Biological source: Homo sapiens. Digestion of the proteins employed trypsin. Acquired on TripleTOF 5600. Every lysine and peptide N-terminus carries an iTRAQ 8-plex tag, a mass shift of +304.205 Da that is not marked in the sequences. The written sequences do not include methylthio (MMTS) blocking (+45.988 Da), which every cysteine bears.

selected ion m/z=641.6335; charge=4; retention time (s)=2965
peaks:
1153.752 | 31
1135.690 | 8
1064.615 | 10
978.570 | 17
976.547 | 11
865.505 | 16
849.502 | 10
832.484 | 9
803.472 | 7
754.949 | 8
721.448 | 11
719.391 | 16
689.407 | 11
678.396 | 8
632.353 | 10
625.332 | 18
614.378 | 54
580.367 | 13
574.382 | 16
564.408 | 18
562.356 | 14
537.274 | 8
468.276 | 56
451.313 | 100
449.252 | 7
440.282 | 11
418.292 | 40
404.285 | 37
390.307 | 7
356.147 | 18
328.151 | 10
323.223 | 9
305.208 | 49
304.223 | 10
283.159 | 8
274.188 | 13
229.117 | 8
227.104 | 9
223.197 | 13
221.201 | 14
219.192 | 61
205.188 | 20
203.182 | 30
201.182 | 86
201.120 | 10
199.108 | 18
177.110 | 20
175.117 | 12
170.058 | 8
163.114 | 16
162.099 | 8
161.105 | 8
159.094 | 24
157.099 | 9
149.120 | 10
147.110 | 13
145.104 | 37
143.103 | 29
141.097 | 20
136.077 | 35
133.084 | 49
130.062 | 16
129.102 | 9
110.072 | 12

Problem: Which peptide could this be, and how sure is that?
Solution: VIGFKPEEIQTVYK [0.99]

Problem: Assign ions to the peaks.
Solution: y1 = 451.313; y2 = 614.378; b1 = 404.285; b3 = 574.382; b4 = 721.448; b5 = 1153.752; b8^2 = 754.949; imm. Y = 136.077; intact tag = 305.208